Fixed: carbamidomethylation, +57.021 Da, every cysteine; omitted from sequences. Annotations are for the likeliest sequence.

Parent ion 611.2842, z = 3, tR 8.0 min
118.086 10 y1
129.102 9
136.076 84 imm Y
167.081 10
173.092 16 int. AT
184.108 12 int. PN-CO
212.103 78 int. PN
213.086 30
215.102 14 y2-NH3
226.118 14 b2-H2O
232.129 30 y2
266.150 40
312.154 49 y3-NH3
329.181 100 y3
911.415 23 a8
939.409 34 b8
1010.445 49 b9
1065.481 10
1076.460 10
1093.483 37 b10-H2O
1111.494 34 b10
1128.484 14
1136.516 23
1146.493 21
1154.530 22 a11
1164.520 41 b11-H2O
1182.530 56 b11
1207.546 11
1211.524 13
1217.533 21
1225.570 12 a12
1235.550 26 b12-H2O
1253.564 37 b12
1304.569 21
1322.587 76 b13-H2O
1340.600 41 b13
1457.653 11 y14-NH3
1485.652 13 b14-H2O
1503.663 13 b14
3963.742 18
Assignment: DKNNHCGIATAASYPNV (confidence 0.99)
Molecular formula: C76H118N24O27S; Mass error: -0.6 ppm; Cleavages seen: 9 of 16

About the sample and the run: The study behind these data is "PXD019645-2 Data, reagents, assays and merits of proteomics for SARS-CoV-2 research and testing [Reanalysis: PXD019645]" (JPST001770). For digestion, trypsin was used. Instrument used: Orbitrap Fusion Lumos.